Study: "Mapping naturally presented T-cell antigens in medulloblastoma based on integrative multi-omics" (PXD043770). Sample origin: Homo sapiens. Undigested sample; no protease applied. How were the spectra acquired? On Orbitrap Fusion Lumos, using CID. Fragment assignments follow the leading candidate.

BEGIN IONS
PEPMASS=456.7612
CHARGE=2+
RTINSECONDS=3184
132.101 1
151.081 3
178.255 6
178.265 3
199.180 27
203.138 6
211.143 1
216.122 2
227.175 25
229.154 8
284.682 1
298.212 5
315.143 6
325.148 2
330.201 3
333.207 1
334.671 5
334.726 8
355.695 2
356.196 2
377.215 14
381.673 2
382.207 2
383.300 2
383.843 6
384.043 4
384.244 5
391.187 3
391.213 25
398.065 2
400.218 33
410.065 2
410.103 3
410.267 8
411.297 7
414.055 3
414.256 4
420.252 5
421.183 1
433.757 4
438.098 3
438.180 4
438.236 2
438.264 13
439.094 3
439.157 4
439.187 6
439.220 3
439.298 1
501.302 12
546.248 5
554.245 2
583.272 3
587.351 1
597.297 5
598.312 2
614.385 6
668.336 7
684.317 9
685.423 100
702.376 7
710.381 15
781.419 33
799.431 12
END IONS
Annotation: 132.101 y1+ | 203.138 y2+ | 587.351 y5+ | 702.376 y6+ | 799.431 y7+ | 400.218 y7++ | 211.143 b2+ | 597.297 b5+ | 710.381 b6+ | 355.695 b6++ | 781.419 b7+ | 391.213 b7++ | 298.212 y3-H2O+ | 382.207 b7-H2O++ | 668.336 int(PDRDLA)
Candidate: LPDRDLAL
Confidence: high
PTMs: none
Chemical formula: C40H69N11O13
Precursor mass error: +0.2 ppm
Bond coverage: 6 of 7
Source protein: NAD-dependent protein deacylase sirtuin-6 (SIRT6, Q8N6T7)
Taxon: Homo sapiens